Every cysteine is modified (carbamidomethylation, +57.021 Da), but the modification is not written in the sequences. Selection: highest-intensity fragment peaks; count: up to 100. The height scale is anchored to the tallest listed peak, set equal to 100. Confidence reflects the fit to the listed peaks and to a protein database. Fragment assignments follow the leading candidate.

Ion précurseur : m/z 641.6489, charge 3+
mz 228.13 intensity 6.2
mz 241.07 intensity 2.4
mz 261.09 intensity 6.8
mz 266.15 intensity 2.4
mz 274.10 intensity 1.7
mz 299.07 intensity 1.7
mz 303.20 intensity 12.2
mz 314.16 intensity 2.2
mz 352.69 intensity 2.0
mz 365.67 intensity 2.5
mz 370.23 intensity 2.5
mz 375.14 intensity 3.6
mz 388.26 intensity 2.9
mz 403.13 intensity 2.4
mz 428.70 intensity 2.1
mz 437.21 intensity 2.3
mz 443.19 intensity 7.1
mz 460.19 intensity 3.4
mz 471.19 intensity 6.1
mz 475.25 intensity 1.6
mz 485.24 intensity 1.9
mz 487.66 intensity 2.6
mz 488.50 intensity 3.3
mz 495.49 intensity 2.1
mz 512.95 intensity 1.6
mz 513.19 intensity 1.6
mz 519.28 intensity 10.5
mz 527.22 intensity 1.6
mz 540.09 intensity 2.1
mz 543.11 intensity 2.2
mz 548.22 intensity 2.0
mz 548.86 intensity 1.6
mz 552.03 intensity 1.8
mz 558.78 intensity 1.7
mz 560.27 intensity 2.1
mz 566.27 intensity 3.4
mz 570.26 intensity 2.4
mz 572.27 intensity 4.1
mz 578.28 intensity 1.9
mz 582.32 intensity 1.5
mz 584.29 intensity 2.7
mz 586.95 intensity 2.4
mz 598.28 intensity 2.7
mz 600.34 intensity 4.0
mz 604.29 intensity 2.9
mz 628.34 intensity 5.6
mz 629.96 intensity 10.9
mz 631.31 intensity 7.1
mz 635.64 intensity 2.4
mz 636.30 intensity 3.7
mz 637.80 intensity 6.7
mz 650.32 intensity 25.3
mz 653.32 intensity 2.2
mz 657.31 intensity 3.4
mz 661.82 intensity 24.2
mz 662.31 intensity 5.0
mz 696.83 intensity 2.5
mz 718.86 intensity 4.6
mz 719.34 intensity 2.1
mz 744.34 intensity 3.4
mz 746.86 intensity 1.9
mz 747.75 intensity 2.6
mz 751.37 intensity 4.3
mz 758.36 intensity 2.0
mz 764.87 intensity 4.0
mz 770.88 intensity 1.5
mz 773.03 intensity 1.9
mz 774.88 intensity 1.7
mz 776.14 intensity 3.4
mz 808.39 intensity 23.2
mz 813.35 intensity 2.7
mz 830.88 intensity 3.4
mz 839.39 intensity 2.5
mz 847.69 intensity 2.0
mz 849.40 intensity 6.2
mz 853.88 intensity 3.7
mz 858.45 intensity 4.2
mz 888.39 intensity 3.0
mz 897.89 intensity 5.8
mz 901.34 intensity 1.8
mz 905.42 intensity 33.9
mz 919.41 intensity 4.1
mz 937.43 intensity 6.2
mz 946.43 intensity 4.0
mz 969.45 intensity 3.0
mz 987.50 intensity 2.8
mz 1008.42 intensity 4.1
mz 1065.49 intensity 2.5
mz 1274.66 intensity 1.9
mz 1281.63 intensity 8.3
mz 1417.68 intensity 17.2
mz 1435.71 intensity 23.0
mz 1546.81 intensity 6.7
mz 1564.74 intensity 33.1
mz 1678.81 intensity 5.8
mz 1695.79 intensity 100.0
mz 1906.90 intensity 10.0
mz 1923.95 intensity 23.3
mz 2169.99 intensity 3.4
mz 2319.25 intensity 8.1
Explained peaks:
- y(3) +GVK, 303.20
- y(5) +TD, 519.28
- y(6) +M, 650.32
- y(7) +T, 751.37
- y(8) +G, 808.39
- y(9) +E, 937.43
- y(10) +Q, 1065.49
- y(12)(2+) +KE, 661.82
- y(13) +I, 1435.71
- y(14) +E, 1564.74
- y(15) +M, 1695.79
- y(16)(2+) +N, 905.42
- b(2) +LN, 228.13
- b(7), 858.45
- y(9)-H2O, 919.41
- y(12)-NH3(2+), 653.32
- y(15)-H2O(2+), 839.39
- b(4)-NH3, 471.19
- b(8)-NH3(2+), 485.24
- b(10)-NH3(2+), 578.28
- b(13)-H2O(2+), 744.34
- p-H2O(3+), 635.64
- internal ME, 261.09
Match: LNMEIKEQEGTMTDGVK
Probability: 99%
Modified residues: none
Monoisotopic mass: 1921.9125 Da
Bond coverage: 12 of 16

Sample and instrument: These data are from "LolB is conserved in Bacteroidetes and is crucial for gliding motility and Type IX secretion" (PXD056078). The sample material stems from Flavobacterium johnsoniae. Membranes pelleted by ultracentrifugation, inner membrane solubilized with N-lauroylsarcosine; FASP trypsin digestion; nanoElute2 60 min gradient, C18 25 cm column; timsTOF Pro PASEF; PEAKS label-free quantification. The proteins were cleaved with trypsin. The data come from timsTOF Pro.